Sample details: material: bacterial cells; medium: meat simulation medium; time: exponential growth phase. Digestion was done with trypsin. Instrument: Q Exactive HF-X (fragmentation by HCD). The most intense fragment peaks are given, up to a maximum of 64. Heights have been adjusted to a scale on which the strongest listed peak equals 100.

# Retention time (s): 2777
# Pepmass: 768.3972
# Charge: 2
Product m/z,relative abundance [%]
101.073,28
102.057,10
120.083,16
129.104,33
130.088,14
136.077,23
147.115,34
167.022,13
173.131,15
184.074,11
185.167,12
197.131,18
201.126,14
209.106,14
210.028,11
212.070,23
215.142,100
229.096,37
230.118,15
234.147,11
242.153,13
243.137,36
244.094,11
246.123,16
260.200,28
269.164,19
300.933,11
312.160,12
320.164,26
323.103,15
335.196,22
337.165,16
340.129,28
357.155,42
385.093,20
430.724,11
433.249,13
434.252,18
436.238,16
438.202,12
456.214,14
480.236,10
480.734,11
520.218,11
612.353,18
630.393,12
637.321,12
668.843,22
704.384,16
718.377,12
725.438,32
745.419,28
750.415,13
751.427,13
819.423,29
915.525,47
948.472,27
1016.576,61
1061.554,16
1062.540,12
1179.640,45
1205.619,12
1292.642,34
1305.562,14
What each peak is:
y1 +K 147.115
y2 +L 260.200
y5 +QEI 630.393
y6 +D 745.419
y8 +GI 915.525
y9 +T 1016.576
y10 +Y 1179.640
b2 +NN 229.096
b3 +Q 357.155
b4 +Y 520.218
y1-H2O 129.104
y1-NH3 130.088
b2-NH3 212.070
b3-NH3 340.129
Imm-Q 101.073
Imm-E 102.057
Imm-Y 136.077
Top candidate: NNQYTGIDQEILK
Assignment confidence: almost certain
Formula: C66H106N18O24
Monoisotopic mass: 1534.7627 Da
Backbone bonds with an ion: 8 of 12
Observed mass: 1534.780 Da
Order taken from the database: G6-I7, Q9-I11